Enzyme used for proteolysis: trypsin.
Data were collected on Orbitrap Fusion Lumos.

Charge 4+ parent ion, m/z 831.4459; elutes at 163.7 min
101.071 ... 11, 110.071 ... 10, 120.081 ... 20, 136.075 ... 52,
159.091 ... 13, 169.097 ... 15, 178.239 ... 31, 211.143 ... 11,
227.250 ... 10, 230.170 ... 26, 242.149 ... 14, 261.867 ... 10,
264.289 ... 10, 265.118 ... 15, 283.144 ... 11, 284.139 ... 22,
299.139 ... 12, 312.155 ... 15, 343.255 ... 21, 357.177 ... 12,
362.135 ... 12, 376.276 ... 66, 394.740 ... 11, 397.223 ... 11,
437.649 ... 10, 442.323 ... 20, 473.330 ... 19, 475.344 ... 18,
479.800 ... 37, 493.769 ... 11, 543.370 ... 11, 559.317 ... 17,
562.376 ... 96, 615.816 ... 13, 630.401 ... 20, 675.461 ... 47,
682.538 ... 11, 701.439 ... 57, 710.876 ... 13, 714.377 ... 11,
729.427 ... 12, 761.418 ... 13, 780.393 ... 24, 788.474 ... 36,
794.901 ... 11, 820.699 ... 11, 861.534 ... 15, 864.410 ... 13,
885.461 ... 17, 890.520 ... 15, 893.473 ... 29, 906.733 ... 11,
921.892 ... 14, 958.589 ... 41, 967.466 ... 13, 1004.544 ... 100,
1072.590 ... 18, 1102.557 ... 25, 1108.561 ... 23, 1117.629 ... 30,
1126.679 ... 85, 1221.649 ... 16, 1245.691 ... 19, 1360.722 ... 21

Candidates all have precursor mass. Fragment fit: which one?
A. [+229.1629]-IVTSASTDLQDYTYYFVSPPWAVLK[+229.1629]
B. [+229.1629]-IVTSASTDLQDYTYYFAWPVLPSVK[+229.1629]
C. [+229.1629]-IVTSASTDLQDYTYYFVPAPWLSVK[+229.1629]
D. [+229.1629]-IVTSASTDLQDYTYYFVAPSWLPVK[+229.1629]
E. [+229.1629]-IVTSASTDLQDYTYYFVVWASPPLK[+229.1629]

Option C. Matched ions (b and y): 12 for A, 13 for B, 18 for C, 15 for D and 12 for E.

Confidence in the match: 99%
Annotation: 1004.54 b8+, 562.38 y3+, 1126.68 y8+, 376.28 y1+, 701.44 b5+, 136.08 imm. Y, 675.46 y4+, 958.59 y6+, 479.80 y6++, 788.47 b6+, 1117.63 b9+, 230.17 cleaved tag, 284.14 int PW, 343.26 b1+, 1360.72 b11+, 630.40 b4+, 120.08 imm. F, 442.32 b2+, 1245.69 b10+, 475.34 y2+, 265.12 int YT, 169.10 int PA, 861.53 y5+, 242.15 int LQ, 159.09 imm. W, 357.18 int DLQ, 101.07 imm. Q, 397.22 int PWL, 543.37 b3+